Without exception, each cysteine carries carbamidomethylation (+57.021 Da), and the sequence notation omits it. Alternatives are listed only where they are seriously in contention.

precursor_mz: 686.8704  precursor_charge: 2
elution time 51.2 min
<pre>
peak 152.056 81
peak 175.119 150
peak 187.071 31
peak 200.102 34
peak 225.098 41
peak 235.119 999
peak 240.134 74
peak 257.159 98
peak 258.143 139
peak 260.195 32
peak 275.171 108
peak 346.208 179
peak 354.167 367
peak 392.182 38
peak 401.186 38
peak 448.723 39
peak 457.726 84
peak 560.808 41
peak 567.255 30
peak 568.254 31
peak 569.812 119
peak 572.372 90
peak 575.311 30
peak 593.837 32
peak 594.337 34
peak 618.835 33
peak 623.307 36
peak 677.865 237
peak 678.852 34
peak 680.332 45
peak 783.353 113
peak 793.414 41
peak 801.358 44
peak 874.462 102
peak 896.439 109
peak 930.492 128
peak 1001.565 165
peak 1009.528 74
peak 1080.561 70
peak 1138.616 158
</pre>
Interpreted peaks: {"275.171": "y2", "346.208": "y3", "572.372": "y5", "1001.565": "y10", "1138.616": "y11", "569.812": "y11++", "235.119": "b2", "801.358": "b8", "401.186": "b8++", "457.726": "b9++", "257.159": "y2-H2O", "258.143": "y2-NH3", "560.808": "y11-H2O++", "354.167": "b3-H2O", "783.353": "b8-H2O", "392.182": "b8-H2O++", "896.439": "b9-H2O", "448.723": "b9-H2O++", "1009.528": "b10-H2O", "1080.561": "b11-H2O", "677.865": "prec-H2O++", "200.102": "int. AQ", "225.098": "int. HS"}
Rank 1: HPHSGAVDLLAQK
Match probability: 0.99
Molecular formula: C60H97N19O18
Theoretical neutral mass: 1371.7259 Da
Mass error: +0.3 ppm
Matched intensity: 78%
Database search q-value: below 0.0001
Species: Ruegeria pomeroyi
Observed mass: 1371.726 Da
Order taken from the database: H1-P2, S4-D8, Q12-K13

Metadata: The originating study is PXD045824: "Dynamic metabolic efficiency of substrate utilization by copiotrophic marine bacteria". Organisms in this study: Alteromonas macleodii and Ruegeria pomeroyi DSS-3. Sample details: strain: DSS-3; material: cells; medium: acetate. Protein cleavage by trypsin. Instrument = Orbitrap Fusion.